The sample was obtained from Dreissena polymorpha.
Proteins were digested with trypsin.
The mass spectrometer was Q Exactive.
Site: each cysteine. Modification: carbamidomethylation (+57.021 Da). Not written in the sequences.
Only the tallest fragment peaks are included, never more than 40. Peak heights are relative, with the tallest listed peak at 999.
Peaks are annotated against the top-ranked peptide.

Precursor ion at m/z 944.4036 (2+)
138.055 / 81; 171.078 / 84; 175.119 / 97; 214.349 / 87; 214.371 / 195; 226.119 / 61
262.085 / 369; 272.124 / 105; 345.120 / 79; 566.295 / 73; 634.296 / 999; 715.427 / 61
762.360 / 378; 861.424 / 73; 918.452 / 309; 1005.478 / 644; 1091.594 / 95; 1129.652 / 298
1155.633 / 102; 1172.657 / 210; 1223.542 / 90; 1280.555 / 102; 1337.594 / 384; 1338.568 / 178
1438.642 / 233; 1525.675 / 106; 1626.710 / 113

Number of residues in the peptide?
Residue count: 17.

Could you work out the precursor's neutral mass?
From (m/z − 1.00728) × 2 we get 1886.793 Da.

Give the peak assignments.
175.12 = y1, 634.30 = y5, 762.36 = y6, 861.42 = y7, 918.45 = y8, 1005.48 = y9, 1223.54 = y10, 1280.56 = y11, 1337.59 = y12, 1438.64 = y13, 1525.68 = y14, 1626.71 = y15, 262.09 = b2, 345.12 = b3-H2O, 226.12 = internal QP

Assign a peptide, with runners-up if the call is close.
TCTSTGGW[Dioxidation]SGVQPTCTR (confidence 0.90)

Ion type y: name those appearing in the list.
y1, y5, y6, y7, y8, y9, y10, y11, y12, y13, y14 and y15.

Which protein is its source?
Sushi domain-containing protein (DPMN_100300, A0A9D4LH93), residues 577 to 593.